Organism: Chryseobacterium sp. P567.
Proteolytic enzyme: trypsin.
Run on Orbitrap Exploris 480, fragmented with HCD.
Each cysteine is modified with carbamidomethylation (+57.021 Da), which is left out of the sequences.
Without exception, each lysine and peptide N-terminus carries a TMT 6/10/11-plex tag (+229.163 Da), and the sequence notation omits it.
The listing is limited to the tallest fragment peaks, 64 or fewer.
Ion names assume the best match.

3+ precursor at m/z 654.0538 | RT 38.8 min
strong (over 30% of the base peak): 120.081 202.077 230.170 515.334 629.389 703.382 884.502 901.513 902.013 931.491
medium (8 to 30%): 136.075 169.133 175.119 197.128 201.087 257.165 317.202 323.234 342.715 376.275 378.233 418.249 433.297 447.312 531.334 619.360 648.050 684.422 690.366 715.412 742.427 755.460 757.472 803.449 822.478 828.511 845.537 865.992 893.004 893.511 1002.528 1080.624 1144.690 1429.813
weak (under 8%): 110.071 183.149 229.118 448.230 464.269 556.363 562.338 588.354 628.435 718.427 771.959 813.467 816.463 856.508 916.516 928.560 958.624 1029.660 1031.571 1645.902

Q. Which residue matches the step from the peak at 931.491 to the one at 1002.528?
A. The difference is 71.037, which corresponds to alanine (A), residue mass 71.037.

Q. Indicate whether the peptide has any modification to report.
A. Modifications to report: none.

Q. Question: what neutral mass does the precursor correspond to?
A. 1959.140 Da, obtained as 3 × (m/z − 1.00728).

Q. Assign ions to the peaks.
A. 175.119 -> y1+, 323.234 -> y3++, 845.537 -> y5+, 958.624 -> y6+, 1029.660 -> y7+, 515.334 -> y7++, 1144.690 -> y8+, 629.389 -> y9++, 1429.813 -> y11+, 715.412 -> y11++, 771.959 -> y12++, 822.478 -> y13++, 317.202 -> b1+, 418.249 -> b2+, 531.334 -> b3+, 588.354 -> b4+, 703.382 -> b5+, 816.463 -> b6+, 931.491 -> b7+, 1002.528 -> b8+, 628.435 -> y3-NH3+, 757.472 -> y4-NH3+, 828.511 -> y5-NH3+, 813.467 -> y13-H2O++, 648.050 -> precursor-H2O+++, 201.087 -> internal-AE, 229.118 -> internal-DI, 230.170 -> whole tag

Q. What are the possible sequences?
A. STLGDIDALAELKR
ID confidence: 99%

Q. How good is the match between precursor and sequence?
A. Against the calculated m/z of 654.0542, the error is -0.5 ppm.

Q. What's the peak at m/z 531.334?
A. The peak at m/z 531.334 is the ion b3+, which here means the first 3 residues (STL), charge 1+.